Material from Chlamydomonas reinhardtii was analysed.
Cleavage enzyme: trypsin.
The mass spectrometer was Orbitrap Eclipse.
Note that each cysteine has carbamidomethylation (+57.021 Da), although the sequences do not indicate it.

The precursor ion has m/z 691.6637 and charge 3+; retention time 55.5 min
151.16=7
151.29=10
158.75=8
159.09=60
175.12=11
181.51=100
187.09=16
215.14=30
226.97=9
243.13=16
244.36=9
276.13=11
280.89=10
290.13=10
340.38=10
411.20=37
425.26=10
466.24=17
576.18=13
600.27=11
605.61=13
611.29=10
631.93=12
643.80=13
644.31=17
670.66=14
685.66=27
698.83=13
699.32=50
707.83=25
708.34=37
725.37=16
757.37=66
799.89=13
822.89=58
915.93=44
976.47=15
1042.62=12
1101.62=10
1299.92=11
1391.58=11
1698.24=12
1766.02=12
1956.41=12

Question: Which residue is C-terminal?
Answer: Arginine (R).

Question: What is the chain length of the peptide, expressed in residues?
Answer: Number of residues: 16.

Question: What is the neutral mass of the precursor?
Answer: Mass (neutral) 2071.969 Da, computed as (m/z − 1.00728) × 3.

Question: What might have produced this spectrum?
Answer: ELWMVQFYNHNGEHLR 99%

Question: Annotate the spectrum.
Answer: 757.37 [y12^2] | 159.09 [W immonium] | 822.89 [y13^2] | 699.32 [y11-NH3^2] | 915.93 [y14^2] | 708.34 [y6-NH3] | 411.20 [b3-H2O] | 215.14 [a2] | 685.66 [prec-H2O^3] | 707.83 [y11^2] | 644.31 [y10^2 M+1] | 725.37 [y6] | 243.13 [b2] | 976.47 [y8] | 698.83 [y11-H2O^2] | 643.80 [y10^2] | 175.12 [y1] | 276.13 [int. QF] | 425.26 [y3]

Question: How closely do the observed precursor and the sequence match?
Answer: Theoretical m/z = 691.6635, thus error = +0.3 ppm.